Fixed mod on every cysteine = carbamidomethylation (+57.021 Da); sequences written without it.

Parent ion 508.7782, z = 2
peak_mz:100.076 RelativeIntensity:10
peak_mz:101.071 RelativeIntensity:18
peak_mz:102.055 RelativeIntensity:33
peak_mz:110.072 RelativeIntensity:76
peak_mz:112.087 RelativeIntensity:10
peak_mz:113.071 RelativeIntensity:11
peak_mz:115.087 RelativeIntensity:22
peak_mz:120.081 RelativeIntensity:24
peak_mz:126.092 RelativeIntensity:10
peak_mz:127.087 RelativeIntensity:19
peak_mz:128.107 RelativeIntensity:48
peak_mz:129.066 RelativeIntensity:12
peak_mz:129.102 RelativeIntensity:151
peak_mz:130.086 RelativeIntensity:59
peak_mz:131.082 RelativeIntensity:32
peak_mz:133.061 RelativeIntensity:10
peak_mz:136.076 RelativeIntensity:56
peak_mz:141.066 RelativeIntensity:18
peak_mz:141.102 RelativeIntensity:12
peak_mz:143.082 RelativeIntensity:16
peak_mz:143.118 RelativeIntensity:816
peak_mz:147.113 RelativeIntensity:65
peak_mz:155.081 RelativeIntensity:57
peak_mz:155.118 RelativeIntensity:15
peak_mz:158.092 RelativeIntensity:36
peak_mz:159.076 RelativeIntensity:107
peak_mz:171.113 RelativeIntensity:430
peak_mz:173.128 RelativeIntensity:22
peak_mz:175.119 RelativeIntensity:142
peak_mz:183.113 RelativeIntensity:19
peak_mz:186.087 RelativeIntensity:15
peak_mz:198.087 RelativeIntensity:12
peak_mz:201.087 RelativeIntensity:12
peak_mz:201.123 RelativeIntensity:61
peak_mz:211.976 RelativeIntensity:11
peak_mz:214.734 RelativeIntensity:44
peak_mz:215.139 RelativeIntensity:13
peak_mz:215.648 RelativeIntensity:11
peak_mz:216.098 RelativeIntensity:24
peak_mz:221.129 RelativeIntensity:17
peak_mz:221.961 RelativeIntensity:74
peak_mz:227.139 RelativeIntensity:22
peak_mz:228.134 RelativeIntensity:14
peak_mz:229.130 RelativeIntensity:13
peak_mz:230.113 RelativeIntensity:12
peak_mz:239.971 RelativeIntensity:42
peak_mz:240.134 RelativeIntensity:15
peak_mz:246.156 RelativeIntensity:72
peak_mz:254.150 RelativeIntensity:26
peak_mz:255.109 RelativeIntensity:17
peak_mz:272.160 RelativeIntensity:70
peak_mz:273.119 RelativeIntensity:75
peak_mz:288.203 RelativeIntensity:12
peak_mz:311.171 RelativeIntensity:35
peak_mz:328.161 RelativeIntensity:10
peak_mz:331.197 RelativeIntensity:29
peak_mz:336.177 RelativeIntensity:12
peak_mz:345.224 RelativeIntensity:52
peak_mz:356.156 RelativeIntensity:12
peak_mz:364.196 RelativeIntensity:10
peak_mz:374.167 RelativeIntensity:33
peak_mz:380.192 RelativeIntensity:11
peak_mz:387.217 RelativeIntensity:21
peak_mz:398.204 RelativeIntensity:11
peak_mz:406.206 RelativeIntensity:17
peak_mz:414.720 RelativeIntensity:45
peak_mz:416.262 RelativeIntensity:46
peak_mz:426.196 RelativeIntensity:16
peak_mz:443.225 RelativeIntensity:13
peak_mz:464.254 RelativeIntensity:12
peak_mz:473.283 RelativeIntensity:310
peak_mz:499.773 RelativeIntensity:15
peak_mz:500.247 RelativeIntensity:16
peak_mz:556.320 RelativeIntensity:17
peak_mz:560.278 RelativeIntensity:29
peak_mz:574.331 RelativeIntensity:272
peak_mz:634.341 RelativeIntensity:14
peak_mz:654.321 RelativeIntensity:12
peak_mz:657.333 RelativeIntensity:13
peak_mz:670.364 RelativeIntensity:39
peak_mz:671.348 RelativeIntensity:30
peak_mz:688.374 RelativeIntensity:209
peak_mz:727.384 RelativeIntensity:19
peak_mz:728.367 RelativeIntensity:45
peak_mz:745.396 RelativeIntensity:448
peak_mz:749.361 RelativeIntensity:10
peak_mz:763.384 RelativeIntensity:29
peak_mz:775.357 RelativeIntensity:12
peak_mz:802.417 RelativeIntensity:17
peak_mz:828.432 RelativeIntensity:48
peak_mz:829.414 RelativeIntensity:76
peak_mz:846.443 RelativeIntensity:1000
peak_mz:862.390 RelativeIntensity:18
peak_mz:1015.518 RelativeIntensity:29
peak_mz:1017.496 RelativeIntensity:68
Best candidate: AVTGNTGAVAR, 99%
PTMs: none | Elemental formula: C41H73N15O15 | Calculated monoisotopic mass: 1015.5411 Da | Explained intensity: 78% | Cleavages seen: 9 of 10 | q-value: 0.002 | Termini: one end was not made by the enzyme | Order taken from the database: A1-V2
Labelled peaks: 175.12 [y1]; 246.16 [y2]; 345.22 [y3]; 416.26 [y4]; 473.28 [y5]; 574.33 [y6]; 688.37 [y7]; 745.40 [y8]; 846.44 [y9]; 171.11 [b2]; 272.16 [b3]; 443.23 [b5]; 158.09 [y1-NH3]; 229.13 [y2-NH3]; 556.32 [y6-H2O]; 670.36 [y7-H2O]; 671.35 [y7-NH3]; 336.18 [y7-NH3++]; 727.38 [y8-H2O]; 728.37 [y8-NH3]; 364.20 [y8-H2O++]; 828.43 [y9-H2O]; 829.41 [y9-NH3]; 414.72 [y9-H2O++]; 464.25 [y10-H2O++]; 254.15 [b3-H2O]; 311.17 [b4-H2O]; 426.20 [b5-NH3]; 654.32 [b8-H2O]; 143.12 [a2]; 499.77 [prec-H2O++]; 101.07 [internal GA-CO]; 129.07 [internal GA]; 131.08 [internal TG-CO]; 141.07 [internal TG-H2O]; 159.08 [internal TG]; 173.13 [internal VT-CO]; 183.11 [internal VT-H2O]; 198.09 [internal NT-H2O]; 201.12 [internal VT]; 216.10 [internal NT]; 228.13 [internal GAV]; 230.11 [internal TGA]; 255.11 [internal TGN-H2O]; 273.12 [internal TGN]; 374.17 [internal TGNT]; 112.09 [imm(R-NH3)]

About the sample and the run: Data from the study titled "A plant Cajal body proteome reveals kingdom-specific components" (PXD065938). The sample under study is from Nicotiana benthamiana. Experimental condition: material: leaf; extract: streptavidin-enriched biotinylated proteins; treatment: biotin labelling; method: Q Exactive HF, top7; pooled peak list. The digest was prepared with trypsin. Processing: isotope clusters collapsed and converted to charge 1; other peaks left as measured.